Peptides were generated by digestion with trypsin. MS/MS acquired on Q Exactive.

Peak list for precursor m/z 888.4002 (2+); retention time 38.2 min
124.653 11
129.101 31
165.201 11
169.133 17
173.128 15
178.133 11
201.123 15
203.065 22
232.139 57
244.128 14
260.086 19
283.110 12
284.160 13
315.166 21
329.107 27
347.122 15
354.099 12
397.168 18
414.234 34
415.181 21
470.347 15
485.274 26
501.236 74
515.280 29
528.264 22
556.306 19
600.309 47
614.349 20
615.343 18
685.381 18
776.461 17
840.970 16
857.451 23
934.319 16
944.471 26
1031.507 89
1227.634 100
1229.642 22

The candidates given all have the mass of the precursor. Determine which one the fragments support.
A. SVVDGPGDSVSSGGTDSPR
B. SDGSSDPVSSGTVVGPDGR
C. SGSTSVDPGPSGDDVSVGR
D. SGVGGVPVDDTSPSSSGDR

B (SDGSSDPVSSGTVVGPDGR). Matched b and y ions by option: 0 for A, 10 for B, 1 for C and 1 for D.

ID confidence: high
Explained peaks:
ion	m/z
int(TV-CO)	173.128
int(TV)	201.123
b2	203.065
y2	232.139
b3	260.086
int(PVS)	284.160
b4-H2O	329.107
b4	347.122
y5	501.236
y6	600.309
y9	857.451
y10	944.471
y11	1031.507
y13	1227.634